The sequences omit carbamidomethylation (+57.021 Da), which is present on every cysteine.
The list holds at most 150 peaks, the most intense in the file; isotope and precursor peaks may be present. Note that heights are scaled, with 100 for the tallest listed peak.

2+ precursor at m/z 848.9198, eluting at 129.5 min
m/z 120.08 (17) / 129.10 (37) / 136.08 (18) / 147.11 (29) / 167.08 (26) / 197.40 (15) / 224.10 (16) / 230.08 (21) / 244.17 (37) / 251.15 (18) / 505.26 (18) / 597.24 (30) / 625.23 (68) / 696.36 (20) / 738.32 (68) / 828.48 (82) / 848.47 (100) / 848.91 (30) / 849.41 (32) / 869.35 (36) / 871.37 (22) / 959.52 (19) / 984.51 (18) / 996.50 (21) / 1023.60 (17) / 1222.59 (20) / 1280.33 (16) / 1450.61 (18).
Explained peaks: y1 (147.11), y2 (244.17), y5 (505.26), y8 (828.48), y9 (959.52), b5 (625.23), b6 (738.32), b7 (869.35), y1-H2O (129.10), a5 (597.24), precursor 2+ (848.91), internal ND (230.08), internal HL (251.15), Imm-F (120.08)
Match: [-17.0265]-QFNDHLMPLISSSPK
Est. probability: 90%
Calculated mass: 1695.8290 Da
Precursor mass error: -2.4 ppm
Intensity explained: 59%
Bonds covered: 6 of 14
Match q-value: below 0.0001
Protein: Exocyst complex component 5 (Exoc5, Q3TPX4)
Protein positions: 499-513
Organism: Mus musculus
Observed mass: 1695.825 Da
Residues the ladder does not order: Q1-H5, P8-I10

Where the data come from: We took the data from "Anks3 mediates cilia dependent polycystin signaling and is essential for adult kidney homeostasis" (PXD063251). The material is from Mus musculus. Anti-Anks3 immunoprecipitation with Protein G magnetic beads; SDS-PAGE, 75 kDa band excised, in-gel reduction, alkylation and trypsin digestion; nanoACQUITY C18 nanoLC, Orbitrap HCD MS/MS, label-free quantitation, triplicate injections. Recorded for this sample: strain: Pkd1 flox/flox; Pax8rtTA; TetOCre; material: primary kidney cell culture; extract: anti-Anks3 immunoprecipitate, 75 kDa gel band. enzyme=trypsin. Recorded on Q Exactive Plus.